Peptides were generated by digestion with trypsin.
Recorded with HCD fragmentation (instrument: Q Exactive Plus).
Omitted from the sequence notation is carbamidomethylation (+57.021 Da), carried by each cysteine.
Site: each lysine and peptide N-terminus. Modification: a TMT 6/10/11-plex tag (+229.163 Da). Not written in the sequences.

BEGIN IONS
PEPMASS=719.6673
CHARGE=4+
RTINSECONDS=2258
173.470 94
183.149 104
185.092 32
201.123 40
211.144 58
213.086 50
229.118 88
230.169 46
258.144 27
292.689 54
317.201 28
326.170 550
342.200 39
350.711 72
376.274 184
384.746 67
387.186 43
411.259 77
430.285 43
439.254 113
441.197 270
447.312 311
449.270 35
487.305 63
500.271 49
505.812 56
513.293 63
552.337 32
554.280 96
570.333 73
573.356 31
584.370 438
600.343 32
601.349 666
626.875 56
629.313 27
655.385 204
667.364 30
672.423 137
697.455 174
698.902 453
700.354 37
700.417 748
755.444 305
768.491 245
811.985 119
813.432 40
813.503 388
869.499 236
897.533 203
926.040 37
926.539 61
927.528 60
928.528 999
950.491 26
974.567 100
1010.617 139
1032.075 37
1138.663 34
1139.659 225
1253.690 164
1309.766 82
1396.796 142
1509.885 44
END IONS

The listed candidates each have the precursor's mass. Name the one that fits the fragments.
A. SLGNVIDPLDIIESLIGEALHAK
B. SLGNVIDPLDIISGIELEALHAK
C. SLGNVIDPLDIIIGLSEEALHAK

B = SLGNVIDPLDIISGIELEALHAK. b and y ions matched in the spectrum: 27 for A, 34 for B and 27 for C.

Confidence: high, 99%
Peak labels:
183.149	int PL-CO
185.092	int DP-CO
201.123	int IS
211.144	int PL
213.086	int DP
229.118	int ID
230.169	intact tag
258.144	int ISG
292.689	y3++
317.201	b1+
326.170	int IDP
342.200	int LDI
376.274	y1+
384.746	y5++
387.186	int SGIE
430.285	b2+
439.254	int IDPL
441.197	int DPLD
447.312	y2+
449.270	y6++
487.305	b3+
505.812	y7++
552.337	int PLDII
570.333	y8++
573.356	a4+
584.370	y3+
601.349	b4+
626.875	y9++
655.385	y10++
672.423	a5+
697.455	y4+
698.902	y11++
700.417	b5+
755.444	y12++
768.491	y5+
811.985	y13++
813.503	b6+
869.499	y14++
897.533	y6+
926.040	y15++
926.539	y15++ 13C
928.528	b7+
974.567	y16++
1010.617	y7+
1032.075	y17++
1138.663	b9+
1139.659	y8+
1253.690	b10+
1309.766	y10+
1396.796	y11+
1509.885	y12+